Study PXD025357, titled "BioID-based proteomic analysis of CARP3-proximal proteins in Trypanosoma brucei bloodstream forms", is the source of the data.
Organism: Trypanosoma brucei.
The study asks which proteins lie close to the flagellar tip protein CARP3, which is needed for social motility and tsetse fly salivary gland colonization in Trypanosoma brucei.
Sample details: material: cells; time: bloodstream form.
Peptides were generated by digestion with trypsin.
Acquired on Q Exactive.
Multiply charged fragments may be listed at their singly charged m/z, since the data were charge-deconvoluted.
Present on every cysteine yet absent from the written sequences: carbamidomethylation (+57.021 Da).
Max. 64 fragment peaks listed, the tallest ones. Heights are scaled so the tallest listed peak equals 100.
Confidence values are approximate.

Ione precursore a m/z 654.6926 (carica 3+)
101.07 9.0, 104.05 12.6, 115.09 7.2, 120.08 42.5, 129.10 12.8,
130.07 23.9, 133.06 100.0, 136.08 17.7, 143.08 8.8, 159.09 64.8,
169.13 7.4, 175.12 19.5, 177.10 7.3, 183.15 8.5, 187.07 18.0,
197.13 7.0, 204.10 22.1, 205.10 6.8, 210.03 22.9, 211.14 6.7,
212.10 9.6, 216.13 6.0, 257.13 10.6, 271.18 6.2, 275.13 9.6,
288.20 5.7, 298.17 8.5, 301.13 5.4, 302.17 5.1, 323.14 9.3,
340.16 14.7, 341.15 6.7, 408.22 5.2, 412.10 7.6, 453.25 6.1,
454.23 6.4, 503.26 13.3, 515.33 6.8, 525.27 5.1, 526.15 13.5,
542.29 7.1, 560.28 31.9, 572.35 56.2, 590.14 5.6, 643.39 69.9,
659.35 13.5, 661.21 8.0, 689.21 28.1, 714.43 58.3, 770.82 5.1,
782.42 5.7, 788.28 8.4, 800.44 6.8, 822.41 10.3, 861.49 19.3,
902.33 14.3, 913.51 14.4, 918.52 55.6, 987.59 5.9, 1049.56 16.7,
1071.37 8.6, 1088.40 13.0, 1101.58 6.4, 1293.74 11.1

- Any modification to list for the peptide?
  Nope.

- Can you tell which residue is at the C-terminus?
  The residue is arginine (R).

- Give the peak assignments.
  175.12: y1
288.20: y2
515.33: y4
572.35: y5
643.39: y6
714.43: y7
861.49: y8
918.52: y9
1049.56: y10
216.13: b2
503.26: b4
800.44: b7
913.51: b8
1101.58: b10
271.18: y2-NH3
782.42: b7-H2O
115.09: AA-CO internal
143.08: AA internal
177.10: GF-CO internal
183.15: PL-CO internal
205.10: GF internal
211.14: PL internal
298.17: PLS internal
104.05: imm(M)
120.08: imm(F)
159.09: imm(W)

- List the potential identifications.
  SKWTPLSLMGFAAGNLLR, almost certain, 99%